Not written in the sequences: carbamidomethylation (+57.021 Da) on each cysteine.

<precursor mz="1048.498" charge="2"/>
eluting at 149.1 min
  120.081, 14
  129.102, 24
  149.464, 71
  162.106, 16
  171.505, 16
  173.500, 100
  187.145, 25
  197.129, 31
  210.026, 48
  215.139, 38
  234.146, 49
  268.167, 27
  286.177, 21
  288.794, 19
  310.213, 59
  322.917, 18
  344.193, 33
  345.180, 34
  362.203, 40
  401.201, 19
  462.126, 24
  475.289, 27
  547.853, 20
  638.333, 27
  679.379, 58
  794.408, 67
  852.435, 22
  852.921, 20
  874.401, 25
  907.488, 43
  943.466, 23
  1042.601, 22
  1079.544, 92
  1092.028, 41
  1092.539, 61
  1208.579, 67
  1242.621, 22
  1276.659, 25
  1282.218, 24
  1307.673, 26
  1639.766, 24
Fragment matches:
y10	1079.54
y11	1208.58
y7	794.41
b3-18	310.21
y6	679.38
y2	234.15
y8	907.49
y3	362.20
b2	215.14
y3-17	345.18
y3-18	344.19
b2-18	197.13
y4	475.29
y12	1307.67
a2	187.15
y1-18	129.10
internal EGCD	462.13
internal TLEG	401.20
imm. F	120.08
ID: LTLEGCDVEGDIN[Deamidated]GFIQSK [secure, 99%]
Molecular formula: C89H142N22O34S | Theoretical neutral mass: 2094.9780 Da | Backbone bonds with an ion: 10 of 18 | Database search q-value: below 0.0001 | Protein: Proline-serine-threonine phosphatase-interacting protein 1 (Pstpip1, P97814)

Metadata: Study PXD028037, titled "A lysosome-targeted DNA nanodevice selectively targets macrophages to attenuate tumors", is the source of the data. Biological source: Mus musculus. Digestion was done with trypsin. Fragmentation: HCD; instrument: Orbitrap Fusion Lumos.